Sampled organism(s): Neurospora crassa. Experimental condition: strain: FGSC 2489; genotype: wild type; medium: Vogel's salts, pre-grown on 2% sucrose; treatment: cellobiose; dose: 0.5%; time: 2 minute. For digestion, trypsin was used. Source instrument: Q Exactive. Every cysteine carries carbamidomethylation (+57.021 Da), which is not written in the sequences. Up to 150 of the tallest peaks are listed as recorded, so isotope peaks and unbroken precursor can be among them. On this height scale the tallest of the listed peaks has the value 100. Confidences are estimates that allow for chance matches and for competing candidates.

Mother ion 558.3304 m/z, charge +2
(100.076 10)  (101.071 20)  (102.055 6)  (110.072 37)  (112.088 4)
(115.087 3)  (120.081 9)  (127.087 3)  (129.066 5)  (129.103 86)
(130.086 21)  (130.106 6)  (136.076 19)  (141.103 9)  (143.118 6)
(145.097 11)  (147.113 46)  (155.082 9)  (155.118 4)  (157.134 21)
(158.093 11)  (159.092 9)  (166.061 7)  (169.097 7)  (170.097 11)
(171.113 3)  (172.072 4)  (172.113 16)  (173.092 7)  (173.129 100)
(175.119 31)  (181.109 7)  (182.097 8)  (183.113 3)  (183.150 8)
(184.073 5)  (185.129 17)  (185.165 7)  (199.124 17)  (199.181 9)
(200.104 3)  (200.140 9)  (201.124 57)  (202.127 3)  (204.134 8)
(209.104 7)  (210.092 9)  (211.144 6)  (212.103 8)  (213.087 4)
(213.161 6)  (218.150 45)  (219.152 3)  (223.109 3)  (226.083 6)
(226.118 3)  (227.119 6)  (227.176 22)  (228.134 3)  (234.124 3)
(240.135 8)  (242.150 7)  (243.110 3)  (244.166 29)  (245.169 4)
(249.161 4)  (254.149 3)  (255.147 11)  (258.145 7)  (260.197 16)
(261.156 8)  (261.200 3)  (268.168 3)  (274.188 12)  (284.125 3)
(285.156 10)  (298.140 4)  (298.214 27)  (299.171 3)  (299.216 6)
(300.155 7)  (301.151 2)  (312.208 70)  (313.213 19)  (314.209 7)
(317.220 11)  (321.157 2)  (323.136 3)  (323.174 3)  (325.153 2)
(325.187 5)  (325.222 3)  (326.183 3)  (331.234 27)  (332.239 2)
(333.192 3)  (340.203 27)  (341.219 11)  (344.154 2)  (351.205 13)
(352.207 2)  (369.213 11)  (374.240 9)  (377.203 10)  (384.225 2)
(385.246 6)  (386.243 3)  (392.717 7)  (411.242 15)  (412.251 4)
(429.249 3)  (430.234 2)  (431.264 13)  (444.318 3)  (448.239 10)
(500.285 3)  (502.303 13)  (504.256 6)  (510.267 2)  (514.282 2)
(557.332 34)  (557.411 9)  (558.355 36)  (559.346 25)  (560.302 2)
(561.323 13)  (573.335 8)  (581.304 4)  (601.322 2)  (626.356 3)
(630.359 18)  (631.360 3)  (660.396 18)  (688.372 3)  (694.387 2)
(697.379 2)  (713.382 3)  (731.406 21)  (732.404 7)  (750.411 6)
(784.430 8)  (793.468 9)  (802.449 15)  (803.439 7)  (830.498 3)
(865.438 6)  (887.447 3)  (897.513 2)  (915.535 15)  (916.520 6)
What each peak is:
y1 +K 147.113
y2 +G 204.134
y3 +L 317.220
y4 +G 374.240
y5 +G 431.264
y6 +A 502.303
y7 +A 573.335
y8 +G 630.359
y9 +T 731.406
y10 +A 802.449
y11 +L 915.535
b2 +TV 201.124
b3 +L 314.209
b4 +A 385.246
y1-H2O 129.103
y1-NH3 130.086
y10-H2O 784.430
y10-H2O^2+ 392.717
y11-H2O 897.513
b2-H2O 183.113
a2 173.129
int GAA 200.104
int GGL 228.134
int GGLG 285.156
int AGGL 299.171
int ATGA 301.151
y1-H2O isotope 130.106
b2 isotope 202.127
y8 isotope 631.360
y9 isotope 732.404
ID: TVLATGAAGGLGK
Est. probability: 0.90
Competing matches: none
Modified residues: none | Explained intensity: 31% | Bond coverage: 11 of 12 | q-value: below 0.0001 | Source protein: Short-chain alcohol dehydrogenase (NCU00606, Q7SI45) | Protein positions: 8-20 | Species: Neurospora crassa | Precursor neutral mass: 1114.646 Da | Residues the ladder does not order: T1-V2